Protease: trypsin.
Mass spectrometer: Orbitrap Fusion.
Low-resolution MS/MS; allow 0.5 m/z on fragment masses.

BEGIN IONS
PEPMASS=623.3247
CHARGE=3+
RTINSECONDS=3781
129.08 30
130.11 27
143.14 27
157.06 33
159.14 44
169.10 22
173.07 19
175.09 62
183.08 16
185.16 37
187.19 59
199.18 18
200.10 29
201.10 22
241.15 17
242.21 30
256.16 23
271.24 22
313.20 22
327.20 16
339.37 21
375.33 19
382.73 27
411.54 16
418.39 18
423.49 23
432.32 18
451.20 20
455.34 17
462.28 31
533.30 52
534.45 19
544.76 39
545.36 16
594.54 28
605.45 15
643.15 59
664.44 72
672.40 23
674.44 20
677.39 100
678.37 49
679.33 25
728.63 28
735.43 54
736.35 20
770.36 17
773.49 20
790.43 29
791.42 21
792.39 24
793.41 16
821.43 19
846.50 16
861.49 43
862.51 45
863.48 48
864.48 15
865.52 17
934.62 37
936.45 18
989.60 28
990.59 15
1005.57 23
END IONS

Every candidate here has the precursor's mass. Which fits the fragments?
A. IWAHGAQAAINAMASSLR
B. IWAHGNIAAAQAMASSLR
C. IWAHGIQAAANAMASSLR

B - IWAHGNIAAAQAMASSLR. Matched b and y ions stand at 9 for A, 13 for B and 9 for C.

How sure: 99%
Annotation:
- y1, 175.09
- y3, 375.33
- y4, 462.28
- y5, 533.30
- y6, 664.44
- y7, 735.43
- b7, 792.39
- y1-H2O, 157.06
- y2-NH3, 271.24
- b8 2+ or y8 2+, 432.32
- b8-NH3 or y8-NH3, 846.50
- y8 or b8, 863.48
- b9 or y9, 934.62
- y10 or b10, 1005.57
- imm W, 159.14
- y5 isotope, 534.45
- y7 isotope, 736.35
- b7 isotope, 793.41